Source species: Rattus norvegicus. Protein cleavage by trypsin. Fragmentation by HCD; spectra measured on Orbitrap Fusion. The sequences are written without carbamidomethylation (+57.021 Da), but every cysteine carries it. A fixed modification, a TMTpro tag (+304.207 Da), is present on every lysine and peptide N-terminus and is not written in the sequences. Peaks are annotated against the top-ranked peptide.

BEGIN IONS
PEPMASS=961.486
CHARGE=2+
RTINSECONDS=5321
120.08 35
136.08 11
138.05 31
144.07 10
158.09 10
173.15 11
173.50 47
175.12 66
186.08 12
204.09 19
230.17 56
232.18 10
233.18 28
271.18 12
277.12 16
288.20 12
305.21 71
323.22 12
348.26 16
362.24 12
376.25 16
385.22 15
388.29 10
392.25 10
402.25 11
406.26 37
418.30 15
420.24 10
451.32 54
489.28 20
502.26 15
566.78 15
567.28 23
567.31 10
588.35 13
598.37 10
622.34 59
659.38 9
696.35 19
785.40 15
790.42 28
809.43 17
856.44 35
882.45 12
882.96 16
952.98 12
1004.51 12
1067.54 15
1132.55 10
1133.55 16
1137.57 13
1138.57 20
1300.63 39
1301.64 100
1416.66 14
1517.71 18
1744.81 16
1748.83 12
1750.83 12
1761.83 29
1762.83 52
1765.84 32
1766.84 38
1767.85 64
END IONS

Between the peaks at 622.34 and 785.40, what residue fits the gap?
The difference is 163.06, which corresponds to tyrosine (Y), residue mass 163.06.

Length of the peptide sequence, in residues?
14 amino acid residues.

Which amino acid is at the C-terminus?
It is arginine (R).

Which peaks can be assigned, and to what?
120.08 (immonium F), 136.08 (immonium Y), 158.09 (y1-17), 175.12 (y1), 271.18 (y2-17), 288.20 (y2), 305.21 (tag ion), 385.22 (y3-17), 402.25 (y3), 406.26 (b1), 489.28 (y4), 588.35 (y5), 622.34 (b3), 659.38 (y6), 785.40 (b4), 790.42 (y7), 856.44 (b5), 1132.55 (b7), 1137.57 (y10), 1300.63 (y11)

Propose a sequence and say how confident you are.
TTDYAFEMAVSNIR [99%]

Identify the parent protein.
Hydroxyacid-oxoacid transhydrogenase, mitochondrial (Adhfe1, Q4QQW3), residues 42 to 55.

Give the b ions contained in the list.
b1, b3, b4, b5 and b7.

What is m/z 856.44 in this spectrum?
Assignment for m/z 856.44: b5, i.e. the first 5 residues (TTDYA), charge 1+.

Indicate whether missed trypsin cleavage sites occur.
None were missed.